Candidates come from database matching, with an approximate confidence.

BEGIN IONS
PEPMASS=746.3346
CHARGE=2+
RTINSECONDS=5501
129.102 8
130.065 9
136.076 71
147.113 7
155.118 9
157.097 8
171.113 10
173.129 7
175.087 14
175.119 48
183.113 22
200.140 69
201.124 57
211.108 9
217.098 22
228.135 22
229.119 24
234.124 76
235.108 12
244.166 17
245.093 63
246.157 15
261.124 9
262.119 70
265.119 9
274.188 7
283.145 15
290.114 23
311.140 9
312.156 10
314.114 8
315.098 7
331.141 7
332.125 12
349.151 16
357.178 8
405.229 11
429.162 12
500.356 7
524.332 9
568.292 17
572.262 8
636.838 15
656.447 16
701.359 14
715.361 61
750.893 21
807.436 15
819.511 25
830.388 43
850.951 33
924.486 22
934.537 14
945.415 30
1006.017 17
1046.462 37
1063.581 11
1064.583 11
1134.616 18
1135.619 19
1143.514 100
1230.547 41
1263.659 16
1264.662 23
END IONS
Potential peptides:
1. NFSPTDDFYMVR (99%)
Molecular formula: C67H94N16O21S
Theoretical neutral mass: 1490.6500 Da
Precursor mass error: +3.1 ppm
Intensity explained: 53%
Cleavages seen: 10 of 11
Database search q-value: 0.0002
From protein: YARHG domain-containing protein (HMPREF0397_1238, D5RDF3)
Species: Fusobacterium nucleatum
Observed mass: 1490.655 Da
Order not fixed by the main ion series: N1-F2
Annotation:
mz,ion
175.119,y1 +R
274.188,y2 +V
405.229,y3 +M
568.292,y4 +Y
715.361,y5 +F
830.388,y6 +D
945.415,y7 +D
1046.462,y8 +T
1143.514,y9 +P
572.262,y9²⁺
1230.547,y10 +S
262.119,b2 +NF
349.151,b3 +S
245.093,b2-NH3
331.141,b3-H2O
332.125,b3-NH3
234.124,a2
217.098,int FS-H2O
235.108,int FS
283.145,int FY-CO
311.140,int FY
429.162,int PTDD
136.076,imm Y

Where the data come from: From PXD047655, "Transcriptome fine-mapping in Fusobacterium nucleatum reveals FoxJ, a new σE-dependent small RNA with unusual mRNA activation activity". The sample was sourced from Fusobacterium nucleatum subsp. nucleatum ATCC 23726. Sample details: strain: ATCC 23726; material: cells; genome: NZ_CP028109.1. The protease used was trypsin. The peptide ions were fragmented by HCD; the mass spectrometer was Orbitrap Fusion.